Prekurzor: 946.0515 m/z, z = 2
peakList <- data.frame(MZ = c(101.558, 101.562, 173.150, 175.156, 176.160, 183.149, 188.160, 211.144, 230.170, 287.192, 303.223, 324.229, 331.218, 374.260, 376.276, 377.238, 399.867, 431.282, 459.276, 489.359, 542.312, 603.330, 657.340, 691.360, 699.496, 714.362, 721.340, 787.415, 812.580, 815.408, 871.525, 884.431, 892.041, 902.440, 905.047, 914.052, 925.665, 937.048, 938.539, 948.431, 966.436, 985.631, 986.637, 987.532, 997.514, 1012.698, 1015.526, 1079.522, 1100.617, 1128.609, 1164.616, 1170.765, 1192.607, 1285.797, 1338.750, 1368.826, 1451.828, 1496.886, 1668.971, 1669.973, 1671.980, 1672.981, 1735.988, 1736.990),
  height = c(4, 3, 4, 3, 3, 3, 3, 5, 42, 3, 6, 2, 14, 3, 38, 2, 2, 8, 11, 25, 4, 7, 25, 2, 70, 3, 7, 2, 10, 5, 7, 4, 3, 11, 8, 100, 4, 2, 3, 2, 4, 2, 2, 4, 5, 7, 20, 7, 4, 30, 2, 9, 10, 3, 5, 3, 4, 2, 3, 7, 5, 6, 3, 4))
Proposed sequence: [+229.1629]-TQM[+15.9949]DGTSLLPILK[+229.1629]
Probability correct: 0.99
Runners-up: none close
Modifications: a TMT 6/10/11-plex tag on the N-terminus, oxidation on M3 and a TMT 6/10/11-plex tag on K13
Elemental formula: C78[13C]8H149N17[15N]2O25S
Calculated monoisotopic mass: 1890.0902 Da
Error: -0.9 ppm
Explained intensity: 80%
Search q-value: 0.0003
Order not fixed by the main ion series: G5-T6, P10-I11
Identified fragments: 376.276 is y1 | 489.359 is y2 | 699.496 is y4 | 812.580 is y5 | 925.665 is y6 | 1012.698 is y7 | 1170.765 is y9 | 1285.797 is y10 | 331.218 is b1 | 459.276 is b2 | 721.340 is b4 | 966.436 is b7 | 1079.522 is b8 | 1192.607 is b9 | 1368.826 is y11-CH4SO | 1496.886 is y12-CH4SO | 542.312 is b3-CH4SO | 657.340 is b4-CH4SO | 714.362 is b5-CH4SO | 815.408 is b6-CH4SO | 902.440 is b7-CH4SO | 948.431 is b7-H2O | 1015.526 is b8-CH4SO | 1128.609 is b9-CH4SO | 1338.750 is b11-CH4SO | 1451.828 is b12-CH4SO | 303.223 is a1 | 431.282 is a2 | 1164.616 is a9 | 914.052 is precursor-CH4SO 2+ | 937.048 is precursor-H2O 2+ | 324.229 is internal LLP | 230.170 is intact tag

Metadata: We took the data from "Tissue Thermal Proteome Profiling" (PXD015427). Biological source: Rattus norvegicus. Proteins were digested with trypsin. Acquired on Q Exactive with HCD.